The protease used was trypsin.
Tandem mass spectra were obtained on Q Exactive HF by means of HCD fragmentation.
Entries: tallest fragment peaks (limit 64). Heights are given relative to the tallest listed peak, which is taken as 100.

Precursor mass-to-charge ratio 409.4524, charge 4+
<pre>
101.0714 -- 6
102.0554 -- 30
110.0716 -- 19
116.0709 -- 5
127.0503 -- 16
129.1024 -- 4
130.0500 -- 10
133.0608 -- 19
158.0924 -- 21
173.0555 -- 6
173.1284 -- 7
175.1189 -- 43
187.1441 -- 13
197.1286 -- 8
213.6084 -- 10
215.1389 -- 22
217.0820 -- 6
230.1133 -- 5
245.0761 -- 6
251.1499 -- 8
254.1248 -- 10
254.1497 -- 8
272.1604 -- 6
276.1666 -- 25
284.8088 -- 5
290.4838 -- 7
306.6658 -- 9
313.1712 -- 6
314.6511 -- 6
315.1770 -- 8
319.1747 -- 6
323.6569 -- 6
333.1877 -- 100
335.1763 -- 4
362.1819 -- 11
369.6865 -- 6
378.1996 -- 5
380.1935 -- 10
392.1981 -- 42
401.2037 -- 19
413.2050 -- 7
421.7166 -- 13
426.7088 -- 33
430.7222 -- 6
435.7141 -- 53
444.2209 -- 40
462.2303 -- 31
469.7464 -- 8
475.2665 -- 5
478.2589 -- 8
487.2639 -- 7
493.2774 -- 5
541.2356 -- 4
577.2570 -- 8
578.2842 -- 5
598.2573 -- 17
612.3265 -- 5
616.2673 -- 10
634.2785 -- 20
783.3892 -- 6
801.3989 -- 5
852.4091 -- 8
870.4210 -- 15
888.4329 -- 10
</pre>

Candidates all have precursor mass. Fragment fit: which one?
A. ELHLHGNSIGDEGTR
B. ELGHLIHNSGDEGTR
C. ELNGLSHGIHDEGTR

Final answer: A, ELHLHGNSIGDEGTR. Matched b and y fragment ions: 11 for A, 6 for B and 5 for C.

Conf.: 0.99
Marked peaks: y1 175.1189, y2 276.1666, y3 333.1877, y4 462.2303, y5 577.2570, y6 634.2785, b3 380.1935, b4 493.2774, b7 801.3989, b7 2+ 401.2037, b8 888.4329, y1-NH3 158.0924, y3-H2O 315.1770, y4-H2O 444.2209, y6-H2O 616.2673, b3-H2O 362.1819, b4-H2O 475.2665, b5-H2O 612.3265, b5-H2O 2+ 306.6658, b6-H2O 2+ 335.1763, b7-H2O 783.3892, b7-H2O 2+ 392.1981, b8-H2O 870.4210, b8-H2O 2+ 435.7141, b11-H2O 2+ 578.2842, a1 102.0554, a2 215.1389, int. GD 173.0555, int. DE-CO 217.0820, int. DE 245.0761, int. LH 251.1499, imm H 110.0716